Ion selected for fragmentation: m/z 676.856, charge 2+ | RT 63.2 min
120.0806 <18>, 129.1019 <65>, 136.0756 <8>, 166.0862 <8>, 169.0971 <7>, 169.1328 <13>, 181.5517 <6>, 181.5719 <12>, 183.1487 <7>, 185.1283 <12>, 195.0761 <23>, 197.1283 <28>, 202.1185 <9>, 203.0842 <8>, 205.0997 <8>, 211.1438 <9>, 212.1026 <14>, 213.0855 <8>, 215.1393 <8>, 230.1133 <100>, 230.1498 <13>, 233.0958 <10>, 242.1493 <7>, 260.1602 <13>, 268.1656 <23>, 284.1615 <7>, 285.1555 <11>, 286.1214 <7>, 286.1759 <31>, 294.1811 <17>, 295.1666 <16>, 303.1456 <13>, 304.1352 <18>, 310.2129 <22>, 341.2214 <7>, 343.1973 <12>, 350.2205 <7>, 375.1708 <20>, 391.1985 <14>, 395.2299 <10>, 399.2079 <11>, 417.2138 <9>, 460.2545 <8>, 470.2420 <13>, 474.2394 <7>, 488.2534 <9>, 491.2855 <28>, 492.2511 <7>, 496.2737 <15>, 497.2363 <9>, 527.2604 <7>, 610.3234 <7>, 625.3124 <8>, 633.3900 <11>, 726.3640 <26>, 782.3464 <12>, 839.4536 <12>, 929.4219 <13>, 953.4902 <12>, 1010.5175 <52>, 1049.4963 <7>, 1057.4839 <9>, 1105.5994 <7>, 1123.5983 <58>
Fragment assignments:
- F immonium, 120.0806
- y1, 166.0862
- a2, 202.1185
- b2-18, 212.1026
- b2-17, 213.0855
- b2, 230.1133
- internal-LGN, 285.1555
- y2, 294.1811
- b3, 343.1973
- y3, 395.2299
- y4, 496.2737
- b5-17, 497.2363
- b6-17, 610.3234
- y5, 625.3124
- y6, 726.3640
- y7, 839.4536
- y8, 953.4902
- y9, 1010.5175
- y10-18, 1105.5994
- y10, 1123.5983
ID: TQLGNITETTKF [high, 99%]
Modifications: none; Molecular formula: C59H97N15O21; Theoretical neutral mass: 1351.6983 Da; Share of listed intensity explained: 41%; Backbone bonds with an ion: 10 of 11; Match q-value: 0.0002; Protein: Coiled-coil and C2 domain-containing protein 1A (CC2D1A, Q6P1N0); Protein's organism: Homo sapiens; Observed mass: 1351.697 Da

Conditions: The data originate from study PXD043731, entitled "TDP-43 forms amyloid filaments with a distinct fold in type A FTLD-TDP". Species of origin: Homo sapiens. Protease: chymotrypsin. MS/MS on Orbitrap Eclipse, fragmentation by HCD.